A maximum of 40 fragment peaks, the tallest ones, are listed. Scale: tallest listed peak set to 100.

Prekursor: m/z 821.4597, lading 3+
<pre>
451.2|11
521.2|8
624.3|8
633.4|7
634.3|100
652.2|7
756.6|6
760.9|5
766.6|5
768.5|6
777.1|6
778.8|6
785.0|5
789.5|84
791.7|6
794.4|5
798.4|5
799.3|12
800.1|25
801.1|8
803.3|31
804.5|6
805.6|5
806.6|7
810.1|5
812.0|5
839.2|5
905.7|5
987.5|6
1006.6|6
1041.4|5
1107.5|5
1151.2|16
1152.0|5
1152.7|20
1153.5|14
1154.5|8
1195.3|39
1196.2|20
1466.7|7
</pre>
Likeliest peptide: none found
Neutral mass: 2461.357 Da

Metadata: The sample material stems from Bacillus phage SPO1. The sample: material: phage-infected cell lysate; extract: soluble protein after heat treatment (PISA); multiplexed conditions: buffer control, 3′3′-cGAMP 200 µM, 3′3′-cGG 200 µM; heat gradient 48–58 °C. Digestion protease: trypsin. Instrument: Orbitrap Eclipse; fragmentation: CID. Fragment tolerance: 0.5 m/z.